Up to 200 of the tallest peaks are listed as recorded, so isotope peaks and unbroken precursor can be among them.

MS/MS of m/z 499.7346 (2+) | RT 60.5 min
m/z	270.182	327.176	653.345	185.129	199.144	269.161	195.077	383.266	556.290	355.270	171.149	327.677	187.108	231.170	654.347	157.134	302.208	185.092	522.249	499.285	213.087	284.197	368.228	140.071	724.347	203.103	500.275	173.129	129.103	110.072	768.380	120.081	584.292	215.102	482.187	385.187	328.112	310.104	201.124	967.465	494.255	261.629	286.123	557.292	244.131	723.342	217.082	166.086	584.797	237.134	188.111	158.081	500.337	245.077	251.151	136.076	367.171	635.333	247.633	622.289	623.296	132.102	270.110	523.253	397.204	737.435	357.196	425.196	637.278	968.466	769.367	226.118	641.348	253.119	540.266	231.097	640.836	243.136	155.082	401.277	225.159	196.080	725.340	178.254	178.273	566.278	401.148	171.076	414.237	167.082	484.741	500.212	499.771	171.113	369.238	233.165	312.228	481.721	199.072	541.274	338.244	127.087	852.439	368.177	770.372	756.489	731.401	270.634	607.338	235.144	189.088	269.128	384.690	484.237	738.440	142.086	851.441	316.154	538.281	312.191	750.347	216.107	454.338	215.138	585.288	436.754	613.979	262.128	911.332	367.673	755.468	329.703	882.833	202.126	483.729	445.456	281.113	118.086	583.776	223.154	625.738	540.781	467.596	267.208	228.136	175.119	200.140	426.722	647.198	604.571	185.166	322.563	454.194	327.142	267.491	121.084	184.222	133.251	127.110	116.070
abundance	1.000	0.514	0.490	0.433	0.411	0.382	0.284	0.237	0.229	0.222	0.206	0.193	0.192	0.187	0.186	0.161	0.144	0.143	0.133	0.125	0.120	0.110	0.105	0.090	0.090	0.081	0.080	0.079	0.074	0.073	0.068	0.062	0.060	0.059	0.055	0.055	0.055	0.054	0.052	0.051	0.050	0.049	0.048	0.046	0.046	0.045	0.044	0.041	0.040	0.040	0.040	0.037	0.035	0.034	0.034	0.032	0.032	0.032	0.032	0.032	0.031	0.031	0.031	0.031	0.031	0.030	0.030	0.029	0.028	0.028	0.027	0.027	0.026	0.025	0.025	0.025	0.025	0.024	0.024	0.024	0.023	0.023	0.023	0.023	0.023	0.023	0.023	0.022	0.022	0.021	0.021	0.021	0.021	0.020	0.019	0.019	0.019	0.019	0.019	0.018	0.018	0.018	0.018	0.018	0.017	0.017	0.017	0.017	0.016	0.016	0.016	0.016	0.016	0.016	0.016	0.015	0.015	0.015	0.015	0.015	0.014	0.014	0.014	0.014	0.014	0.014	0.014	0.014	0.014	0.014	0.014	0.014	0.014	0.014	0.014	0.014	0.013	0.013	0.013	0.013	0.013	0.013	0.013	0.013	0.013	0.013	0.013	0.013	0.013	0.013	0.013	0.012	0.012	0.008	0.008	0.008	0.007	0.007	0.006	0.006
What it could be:
#1 ETDPGMVHL, secure, 99%
Monoisotopic mass: 997.4539 Da; Mass error: +0.8 ppm; Matched intensity: 30%; Bond coverage: 6 of 8; Protein: CCR4-NOT transcription complex subunit 2 (CNOT2, Q9NZN8); Position in protein: 368-376; Observed mass: 997.455 Da
What each peak is: H immonium (110.07), y1 (132.10), a2 (203.10), b2-H2O (213.09), b2 (231.10), y2-H2O (251.15), y2 (269.16), internal DPG (270.11), internal PGM (286.12), y6 2+ (327.18), y6 2+ iso1 (327.68), b3-H2O (328.11), internal MVH (368.18), y3 (368.23), y7 2+ (384.69), internal DPGM (401.15), internal GMVH (425.20), b5-H2O (482.19), internal PGMVH (522.25), internal PGMVH iso1 (523.25), y5 (556.29), y5 iso1 (557.29), y6 (653.35), y6 iso1 (654.35), y7 (768.38)

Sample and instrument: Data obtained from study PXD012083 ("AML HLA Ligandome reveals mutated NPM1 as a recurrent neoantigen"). Sampled organism(s): Homo sapiens. The study profiles HLA class I and class II (HLA-DR) ligandomes of primary acute myeloid leukemia tumor samples and two AML cell lines to look for endogenous neoantigens from recurrent shared mutations such as NPM1. Thirteen patient PBMC samples were each measured three times with complementary acquisition methods on an Orbitrap Elite, and the cell lines were measured on a Fusion Lumos. Data were acquired on peptides that had not been treated with a protease. Tandem mass spectra were obtained by HCD.